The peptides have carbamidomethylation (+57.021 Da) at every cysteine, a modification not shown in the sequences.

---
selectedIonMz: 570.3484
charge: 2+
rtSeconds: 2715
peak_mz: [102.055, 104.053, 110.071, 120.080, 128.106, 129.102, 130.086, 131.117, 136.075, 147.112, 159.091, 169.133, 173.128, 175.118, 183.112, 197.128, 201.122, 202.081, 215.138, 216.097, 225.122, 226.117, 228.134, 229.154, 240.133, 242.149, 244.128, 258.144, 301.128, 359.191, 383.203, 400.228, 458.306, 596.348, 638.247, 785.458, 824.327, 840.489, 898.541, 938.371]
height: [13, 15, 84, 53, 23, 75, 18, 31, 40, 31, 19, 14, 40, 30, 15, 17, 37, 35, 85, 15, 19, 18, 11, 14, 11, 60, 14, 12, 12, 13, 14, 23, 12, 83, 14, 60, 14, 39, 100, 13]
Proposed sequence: IQLGGNVVALR
Assignment confidence: probable, 85%
Close rivals: other - outside chance, 15%
Mods: none; Theoretical neutral mass: 1138.6822 Da; Precursor error: +0.0 ppm; Matched intensity: 23%; Termini: one end was not made by the enzyme; Stretches of unproven order: I1-Q2, G4-V7, V8-L10
Fragment annotation:
y1	175.118
b2-NH3	225.122
int(LGG)	228.134
b2	242.149
y4	458.306
y8	785.458
y9	898.541

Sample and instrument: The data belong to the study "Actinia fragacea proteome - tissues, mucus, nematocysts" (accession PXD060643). Species of origin: Actinia fragacea. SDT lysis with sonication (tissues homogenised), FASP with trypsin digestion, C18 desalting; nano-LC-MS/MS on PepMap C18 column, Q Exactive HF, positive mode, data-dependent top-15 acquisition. Digested with trypsin. Instrument: Q Exactive HF; fragmentation: HCD.